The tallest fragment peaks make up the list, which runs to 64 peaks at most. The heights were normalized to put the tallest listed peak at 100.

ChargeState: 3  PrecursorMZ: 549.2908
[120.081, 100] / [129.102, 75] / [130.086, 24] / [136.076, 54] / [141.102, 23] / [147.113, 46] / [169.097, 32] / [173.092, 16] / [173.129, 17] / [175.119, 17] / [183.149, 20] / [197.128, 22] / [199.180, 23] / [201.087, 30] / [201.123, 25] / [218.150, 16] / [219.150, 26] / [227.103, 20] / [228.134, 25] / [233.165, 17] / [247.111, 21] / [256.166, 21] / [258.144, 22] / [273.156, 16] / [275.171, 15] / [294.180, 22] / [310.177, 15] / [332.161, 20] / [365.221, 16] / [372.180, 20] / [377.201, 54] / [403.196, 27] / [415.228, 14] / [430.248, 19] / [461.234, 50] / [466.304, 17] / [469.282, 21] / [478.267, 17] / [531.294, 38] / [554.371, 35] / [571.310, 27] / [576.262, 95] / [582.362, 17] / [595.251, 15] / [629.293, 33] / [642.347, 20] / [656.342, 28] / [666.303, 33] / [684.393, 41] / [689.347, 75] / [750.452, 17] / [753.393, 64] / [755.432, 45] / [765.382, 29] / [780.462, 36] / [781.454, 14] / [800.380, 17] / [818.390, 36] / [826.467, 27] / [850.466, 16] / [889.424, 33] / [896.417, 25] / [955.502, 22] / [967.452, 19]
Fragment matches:
120.081 → Imm-F
129.102 → y1-H2O
130.086 → y1-NH3
147.113 → y1
258.144 → y2-NH3
273.156 → b2
275.171 → y2
469.282 → b4
582.362 → b5
666.303 → y5
750.452 → b7
765.382 → y6
896.417 → y7
967.452 → y8
Rank 1: (cam)-SKVPLPAMVDEFQK 65%
Measured neutral mass: 1644.851 Da

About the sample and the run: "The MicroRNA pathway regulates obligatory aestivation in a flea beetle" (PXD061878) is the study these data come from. The sample material stems from Psylliodes chrysocephalus. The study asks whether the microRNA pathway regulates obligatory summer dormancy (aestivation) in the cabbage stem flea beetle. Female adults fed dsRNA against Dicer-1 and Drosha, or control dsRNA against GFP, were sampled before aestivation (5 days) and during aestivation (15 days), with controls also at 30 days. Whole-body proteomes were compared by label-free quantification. Conditions of this sample: material: whole body, adult females (pool of 4). The proteins had been digested by trypsin. Instrument: Q Exactive; fragmentation: HCD.